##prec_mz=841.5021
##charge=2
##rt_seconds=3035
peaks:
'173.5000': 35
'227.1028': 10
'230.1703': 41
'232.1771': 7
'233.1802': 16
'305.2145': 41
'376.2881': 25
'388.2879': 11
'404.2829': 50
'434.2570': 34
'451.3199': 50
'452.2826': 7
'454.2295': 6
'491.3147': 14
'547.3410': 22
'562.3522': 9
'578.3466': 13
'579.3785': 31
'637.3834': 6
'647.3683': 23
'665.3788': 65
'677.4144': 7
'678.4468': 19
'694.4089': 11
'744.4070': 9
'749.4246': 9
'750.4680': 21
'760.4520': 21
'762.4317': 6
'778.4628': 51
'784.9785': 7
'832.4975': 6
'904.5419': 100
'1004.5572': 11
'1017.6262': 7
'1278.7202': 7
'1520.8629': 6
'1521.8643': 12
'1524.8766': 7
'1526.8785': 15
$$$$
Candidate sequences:
* (+304.21)-VSSSIPEVQK(+304.21) [99%]
PTMs: a TMTpro tag on the N-terminus and a TMTpro tag on K10
Theoretical neutral mass: 1680.9907 Da
Explained intensity: 69%
Backbone bonds with an ion: 8 of 9
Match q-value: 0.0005
Assignments:
451.3199	y1
579.3785	y2
678.4468	y3
904.5419	y5
1017.6262	y6
1278.7202	y9
404.2829	b1
491.3147	b2
578.3466	b3
665.3788	b4
778.4628	b5
1004.5572	b7
562.3522	y2-NH3
647.3683	b4-H2O
760.4520	b5-H2O
376.2881	a1
637.3834	a4
750.4680	a5
832.4975	precursor-H2O²⁺
227.1028	PE internal
454.2295	PEVQ internal
305.2145	cleaved tag

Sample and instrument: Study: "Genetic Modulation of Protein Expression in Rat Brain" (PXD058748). Species sampled: Rattus norvegicus. Conditions of this sample: material: whole brain. The protease here was trypsin. The instrument was Orbitrap Fusion, and the fragmentation method was HCD.